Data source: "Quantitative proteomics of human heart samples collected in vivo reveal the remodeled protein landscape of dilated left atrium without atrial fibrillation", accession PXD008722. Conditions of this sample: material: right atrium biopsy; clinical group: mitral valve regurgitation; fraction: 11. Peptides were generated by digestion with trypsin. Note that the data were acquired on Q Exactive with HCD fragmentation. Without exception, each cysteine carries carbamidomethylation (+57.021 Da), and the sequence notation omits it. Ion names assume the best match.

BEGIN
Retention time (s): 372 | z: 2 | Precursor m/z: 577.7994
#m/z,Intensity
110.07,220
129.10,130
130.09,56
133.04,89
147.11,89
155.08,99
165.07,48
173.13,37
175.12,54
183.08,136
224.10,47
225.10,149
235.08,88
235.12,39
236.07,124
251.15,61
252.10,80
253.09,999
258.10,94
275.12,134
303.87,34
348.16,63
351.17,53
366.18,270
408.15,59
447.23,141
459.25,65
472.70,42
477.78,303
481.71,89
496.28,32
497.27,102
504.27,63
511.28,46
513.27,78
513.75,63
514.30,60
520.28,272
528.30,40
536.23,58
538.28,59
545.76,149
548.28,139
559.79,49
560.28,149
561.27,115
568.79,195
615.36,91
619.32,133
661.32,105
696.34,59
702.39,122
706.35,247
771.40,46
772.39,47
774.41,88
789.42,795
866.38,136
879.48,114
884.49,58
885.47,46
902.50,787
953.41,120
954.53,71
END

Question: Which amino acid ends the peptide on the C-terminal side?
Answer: Lysine [K].

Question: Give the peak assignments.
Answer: y1 +K (147.11) | y5 (459.25) | y6 +R (615.36) | y7 +S (702.39) | y8 +S (789.42) | y9 +L (902.50) | y10(2+) +H (520.28) | b2 +N(deam)H (253.09) | b3 +L (366.18) | b6 +SSR (696.34) | y1-H2O (129.10) | y1-NH3 (130.09) | y8-H2O (771.40) | y8-NH3 (772.39) | y9-H2O (884.49) | y9-NH3 (885.47) | y10-H2O(2+) (511.28) | b2-H2O (235.08) | b2-NH3 (236.07) | b3-H2O (348.16) | a2 (225.10) | precursor-H2O(2+) (568.79) | internal-PG (155.08) | internal-HL (251.15) | imm(H) (110.07)

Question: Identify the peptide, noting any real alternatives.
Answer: N(deam)HLSSRPGASK
Confidence: confident, 99%
Could also be: nothing close

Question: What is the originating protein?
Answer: Filamin-A-interacting protein 1 (FILIP1, Q7Z7B0), residues 1114 to 1124.